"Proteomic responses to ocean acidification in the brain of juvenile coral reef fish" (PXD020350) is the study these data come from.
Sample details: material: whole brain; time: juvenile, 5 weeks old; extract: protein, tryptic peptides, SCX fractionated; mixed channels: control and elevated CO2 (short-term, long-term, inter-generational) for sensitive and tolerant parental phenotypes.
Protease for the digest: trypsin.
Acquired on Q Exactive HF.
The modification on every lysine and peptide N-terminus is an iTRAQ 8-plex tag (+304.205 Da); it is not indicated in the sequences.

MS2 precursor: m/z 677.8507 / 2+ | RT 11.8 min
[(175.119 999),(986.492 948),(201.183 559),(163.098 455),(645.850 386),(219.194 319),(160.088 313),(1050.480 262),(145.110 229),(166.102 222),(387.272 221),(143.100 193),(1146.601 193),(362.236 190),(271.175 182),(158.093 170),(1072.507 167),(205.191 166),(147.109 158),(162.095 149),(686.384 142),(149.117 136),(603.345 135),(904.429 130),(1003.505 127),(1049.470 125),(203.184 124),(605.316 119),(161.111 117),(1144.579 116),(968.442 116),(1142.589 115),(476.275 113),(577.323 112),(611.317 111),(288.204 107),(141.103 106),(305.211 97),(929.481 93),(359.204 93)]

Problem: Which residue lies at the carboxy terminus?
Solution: R = arginine.

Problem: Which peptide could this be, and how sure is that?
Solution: GNEM(ox)SEVLR (high, 99%)

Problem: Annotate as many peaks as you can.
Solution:
158.09 → y1-NH3
175.12 → y1
271.18 → y2-NH3
288.20 → y2
305.21 → whole tag
362.24 → b1
387.27 → y3
476.28 → b2
577.32 → a3
603.35 → y5
605.32 → b3
645.85 → precursor-CH4SO²⁺
686.38 → y6-CH4SO
904.43 → b6-CH4SO
968.44 → b6
1003.51 → b7-CH4SO
1049.47 → b7-H2O
1050.48 → b7-NH3